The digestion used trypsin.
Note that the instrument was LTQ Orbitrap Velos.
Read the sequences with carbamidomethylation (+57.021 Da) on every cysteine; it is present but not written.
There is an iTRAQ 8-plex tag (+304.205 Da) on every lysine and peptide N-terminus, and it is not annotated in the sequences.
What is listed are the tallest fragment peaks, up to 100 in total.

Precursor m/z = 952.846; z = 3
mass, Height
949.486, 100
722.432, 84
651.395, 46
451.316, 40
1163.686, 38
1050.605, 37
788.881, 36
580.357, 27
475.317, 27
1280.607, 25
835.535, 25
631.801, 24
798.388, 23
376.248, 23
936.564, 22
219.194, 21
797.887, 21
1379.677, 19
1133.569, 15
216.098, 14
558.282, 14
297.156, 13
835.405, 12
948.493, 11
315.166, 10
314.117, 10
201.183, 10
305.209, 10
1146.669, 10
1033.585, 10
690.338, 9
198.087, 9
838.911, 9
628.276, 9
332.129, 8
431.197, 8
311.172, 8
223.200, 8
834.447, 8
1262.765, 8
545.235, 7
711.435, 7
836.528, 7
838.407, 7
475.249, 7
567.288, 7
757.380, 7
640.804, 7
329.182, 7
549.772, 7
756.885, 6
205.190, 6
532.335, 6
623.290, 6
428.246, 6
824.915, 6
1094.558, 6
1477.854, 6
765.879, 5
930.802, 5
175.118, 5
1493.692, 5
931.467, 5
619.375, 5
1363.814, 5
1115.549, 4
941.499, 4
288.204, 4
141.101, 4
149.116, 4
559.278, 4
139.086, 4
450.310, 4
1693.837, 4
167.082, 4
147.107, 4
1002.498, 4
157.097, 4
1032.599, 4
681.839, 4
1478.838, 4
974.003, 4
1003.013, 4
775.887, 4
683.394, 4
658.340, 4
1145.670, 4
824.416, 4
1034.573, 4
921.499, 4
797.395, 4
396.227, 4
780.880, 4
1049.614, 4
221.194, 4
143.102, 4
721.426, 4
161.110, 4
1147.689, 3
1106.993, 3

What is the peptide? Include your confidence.
AVGSSQN[Deamidated]PSM[Oxidation]VNTVLNTIAAEK
Conf.: high
Other candidates: AVGSSQ[Deamidated]NPSM[Oxidation]VNTVLNTIAAEK (very low)

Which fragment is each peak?
157.097 is internal VG, 198.087 is internal SQ-H2O, 216.098 is internal SQ, 297.156 is internal VNT-H2O, 305.209 is whole tag, 311.172 is internal LNT-H2O, 314.117 is internal PSM[Oxidation]-H2O, 315.166 is internal VNT, 329.182 is internal LNT, 332.129 is internal PSM[Oxidation], 376.248 is b1, 428.246 is internal NTVL, 431.197 is internal PSM[Oxidation]V, 451.316 is y1, 475.317 is b2, 532.335 is b3, 545.235 is internal PSM[Oxidation]VN, 580.357 is y2, 619.375 is b4, 651.395 is y3, 722.432 is y4, 834.447 is b6, 931.467 is b7-H2O, 936.564 is y6, 949.486 is b7, 1003.013 is y16-H2O++, 1032.599 is y7-H2O, 1033.585 is y7-NH3, 1050.605 is y7, 1115.549 is b9-H2O, 1133.569 is b9, 1145.670 is y8-H2O, 1146.669 is y8-NH3, 1163.686 is y8, 1262.765 is y9, 1280.607 is b10, 1363.814 is y10, 1379.677 is b11, 1477.854 is y11, 1493.692 is b12, 1693.837 is b14

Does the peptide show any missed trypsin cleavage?
Zero missed sites.

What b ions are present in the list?
b1, b2, b3, b4, b6, b7, b9, b10, b11, b12 and b14.